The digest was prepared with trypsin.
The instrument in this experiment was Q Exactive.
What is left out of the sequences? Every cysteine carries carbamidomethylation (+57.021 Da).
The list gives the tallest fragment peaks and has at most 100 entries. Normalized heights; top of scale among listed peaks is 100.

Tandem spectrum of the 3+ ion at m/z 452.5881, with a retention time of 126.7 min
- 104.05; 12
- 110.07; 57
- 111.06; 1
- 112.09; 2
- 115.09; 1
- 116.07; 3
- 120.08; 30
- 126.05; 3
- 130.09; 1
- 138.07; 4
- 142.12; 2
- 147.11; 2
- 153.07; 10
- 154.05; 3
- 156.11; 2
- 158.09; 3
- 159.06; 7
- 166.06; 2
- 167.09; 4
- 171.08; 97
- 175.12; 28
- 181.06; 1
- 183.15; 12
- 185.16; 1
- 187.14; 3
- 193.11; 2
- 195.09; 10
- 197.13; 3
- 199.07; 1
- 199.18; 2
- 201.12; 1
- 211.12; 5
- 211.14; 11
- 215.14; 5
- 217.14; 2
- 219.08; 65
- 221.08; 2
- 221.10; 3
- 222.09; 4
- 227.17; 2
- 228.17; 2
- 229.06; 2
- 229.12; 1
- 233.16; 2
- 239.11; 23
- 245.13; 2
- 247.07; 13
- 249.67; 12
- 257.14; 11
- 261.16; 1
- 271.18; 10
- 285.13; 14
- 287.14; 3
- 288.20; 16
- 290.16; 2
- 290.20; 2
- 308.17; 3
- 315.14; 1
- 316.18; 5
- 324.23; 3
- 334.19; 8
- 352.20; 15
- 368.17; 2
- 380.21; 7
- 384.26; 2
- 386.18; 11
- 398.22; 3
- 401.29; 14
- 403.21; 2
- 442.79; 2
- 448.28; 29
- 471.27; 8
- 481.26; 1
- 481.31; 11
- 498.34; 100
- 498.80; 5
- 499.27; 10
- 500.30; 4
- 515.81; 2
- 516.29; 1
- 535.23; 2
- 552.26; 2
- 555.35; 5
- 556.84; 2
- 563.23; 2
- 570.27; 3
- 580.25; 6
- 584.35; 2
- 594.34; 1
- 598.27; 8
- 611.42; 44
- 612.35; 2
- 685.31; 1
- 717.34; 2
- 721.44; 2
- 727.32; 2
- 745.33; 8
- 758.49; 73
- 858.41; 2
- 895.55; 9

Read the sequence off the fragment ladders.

The precursor m/z of 452.5881 at charge 3+ translates to a neutral mass of 1354.742 Da.

y ions read from the C-terminal end; the starting point is water plus a proton (19.018):
y1 175.12: +156.10 = R
y2 288.20: +113.08 = L/I
y3 401.29: +113.09 = L/I
y4 498.34: +97.05 = P
y5 611.42: +113.08 = L/I
y6 758.49: +147.07 = F
y7 895.55: +137.06 = H
Between the last y ion and the whole peptide (MH+): 460.20 = a stretch of undetermined residues

b ladder from the N-terminus, baseline proton = 1.007:
b2 247.07: +246.06 = possibly D + M (order not shown)
b? 598.27: +351.20 = a stretch of undetermined residues
b? 745.33: +147.06 = F
b? 858.41: +113.08 = L/I

From b 247.07, y 895.55 and the neutral mass: 214.14 = possibly L/I + T (order not shown)

Together the steps give (246.06 Da)(214.14 Da)HFLPLLR, with each open stretch written as its mass. L is written for L/I.

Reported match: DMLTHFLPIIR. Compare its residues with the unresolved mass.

DM weighs 246.067, for the gap of 246.06.
LT weighs 214.132, for the gap of 214.14.
The whole peptide comes to 1354.743 Da, against 1354.742 measured.

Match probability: 99%
Peak annotations:
| m/z | ion |
|---|---|
| 498.34 | y4 |
| 758.49 | y6 |
| 219.08 | a2 |
| 110.07 | imm. H |
| 611.42 | y5 |
| 120.08 | imm. F |
| 448.28 | y7++ |
| 175.12 | y1 |
| 239.11 | internal-TH |
| 288.20 | y2 |
| 352.20 | internal-LTH |
| 401.29 | y3 |
| 285.13 | internal-HF |
| 247.07 | b2 |
| 183.15 | internal-LP-CO |
| 249.67 | y4++ |
| 104.05 | imm. M |
| 481.31 | y4-NH3 |
| 211.14 | internal-LP |
| 386.18 | internal-THF |
| 257.14 | internal-HF-CO |
| 271.18 | y2-NH3 |
| 499.27 | internal-LTHF |
| 895.55 | y7 |
| 598.27 | b5 |
| 745.33 | b6 |
| 334.19 | internal-LTH-H2O |
| 580.25 | b5-H2O |
| 555.35 | y9++ |
| 211.12 | internal-TH-CO |
| 498.80 | y8++ |
| 215.14 | internal-LT |
| 398.22 | internal-HFL |
| 158.09 | y1-NH3 |
| 324.23 | internal-LPI |
| 221.10 | internal-TH-H2O |
| 570.27 | a5 |
| 187.14 | internal-LT-CO |
| 197.13 | internal-LT-H2O |
| 717.34 | a6 |
| 217.14 | internal-ML-CO |
| 727.32 | b6-H2O |
| 612.35 | y10-NH3++ |
| 233.16 | internal-FL-CO |
| 229.06 | b2-H2O |
| 858.41 | b7 |
| 199.18 | internal-II-CO |
| 384.26 | y3-NH3 |
| 227.17 | internal-II |
| 245.13 | internal-ML |
| 112.09 | imm. R-NH3 |
| 368.17 | internal-THF-H2O |
| 261.16 | internal-FL |